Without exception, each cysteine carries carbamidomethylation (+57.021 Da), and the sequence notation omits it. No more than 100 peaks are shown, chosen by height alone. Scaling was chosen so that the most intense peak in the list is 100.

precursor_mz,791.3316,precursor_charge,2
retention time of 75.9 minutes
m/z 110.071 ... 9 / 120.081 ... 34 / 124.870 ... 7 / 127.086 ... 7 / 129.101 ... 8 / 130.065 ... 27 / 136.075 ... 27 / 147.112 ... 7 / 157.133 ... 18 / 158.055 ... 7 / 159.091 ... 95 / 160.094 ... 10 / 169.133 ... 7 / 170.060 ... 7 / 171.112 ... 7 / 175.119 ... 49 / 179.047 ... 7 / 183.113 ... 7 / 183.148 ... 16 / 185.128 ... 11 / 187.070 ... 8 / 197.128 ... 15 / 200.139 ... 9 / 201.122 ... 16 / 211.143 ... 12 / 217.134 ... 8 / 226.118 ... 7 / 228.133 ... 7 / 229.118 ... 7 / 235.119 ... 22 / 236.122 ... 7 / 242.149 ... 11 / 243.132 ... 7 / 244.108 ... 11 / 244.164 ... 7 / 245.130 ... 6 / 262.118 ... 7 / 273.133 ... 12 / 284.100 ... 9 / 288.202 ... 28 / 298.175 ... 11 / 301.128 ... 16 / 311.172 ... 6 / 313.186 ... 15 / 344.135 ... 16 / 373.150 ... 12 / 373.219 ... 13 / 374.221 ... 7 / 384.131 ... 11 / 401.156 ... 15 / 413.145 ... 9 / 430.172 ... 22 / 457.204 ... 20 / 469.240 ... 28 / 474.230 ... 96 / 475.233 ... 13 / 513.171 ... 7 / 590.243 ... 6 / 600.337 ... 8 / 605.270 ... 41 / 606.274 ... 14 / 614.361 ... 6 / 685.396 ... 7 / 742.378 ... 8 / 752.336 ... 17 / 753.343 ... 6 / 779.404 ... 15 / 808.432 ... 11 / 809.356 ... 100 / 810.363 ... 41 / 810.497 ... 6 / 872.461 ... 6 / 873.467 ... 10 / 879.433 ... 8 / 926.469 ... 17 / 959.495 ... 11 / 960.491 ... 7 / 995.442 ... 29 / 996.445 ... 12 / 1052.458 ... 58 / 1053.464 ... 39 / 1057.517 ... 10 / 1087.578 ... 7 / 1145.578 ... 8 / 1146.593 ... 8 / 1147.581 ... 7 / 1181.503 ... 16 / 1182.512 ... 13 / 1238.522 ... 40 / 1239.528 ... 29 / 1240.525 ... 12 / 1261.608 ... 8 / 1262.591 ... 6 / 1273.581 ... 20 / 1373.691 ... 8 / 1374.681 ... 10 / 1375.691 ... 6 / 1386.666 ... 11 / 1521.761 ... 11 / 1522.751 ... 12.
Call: [+43.0058]-NWGEGWGFMPSDR
P(correct): 85%
Competing matches: none found
Modifications: carbamylation on the N-terminus
Chemical formula: C70H92N20O21S
Theoretical neutral mass: 1580.6467 Da
Mass error: +1.3 ppm
Intensity explained: 56%
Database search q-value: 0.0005
Neutral mass: 1580.649 Da
Order not shown by the fragments: P10-D12
Fragment matches: [(120.081, "Imm-F"), (158.055, "b1"), (159.091, "Imm-W"), (160.094, "Imm-W isotope"), (175.119, "y1"), (187.070, "internal GE"), (244.108, "internal WG"), (301.128, "internal GWG"), (344.135, "b2"), (373.150, "internal WGE"), (384.131, "b3-NH3"), (401.156, "b3"), (430.172, "internal WGEG"), (457.204, "y4-NH3"), (474.230, "y4"), (475.233, "y4 isotope"), (513.171, "b4-NH3"), (605.270, "y5"), (606.274, "y5 isotope"), (752.336, "y6"), (753.343, "y6 isotope"), (809.356, "y7"), (810.363, "y7 isotope"), (995.442, "y8"), (996.445, "y8 isotope"), (1052.458, "y9"), (1053.464, "y9 isotope"), (1181.503, "y10"), (1182.512, "y10 isotope"), (1238.522, "y11"), (1239.528, "y11 isotope"), (1240.525, "y11 2nd isotope")]

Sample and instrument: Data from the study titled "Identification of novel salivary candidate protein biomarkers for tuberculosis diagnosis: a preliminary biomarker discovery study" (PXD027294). The sample was sourced from Homo sapiens. Sample conditions: material: saliva. Protease used: trypsin. Spectra were acquired by HCD fragmentation; the instrument was Q Exactive.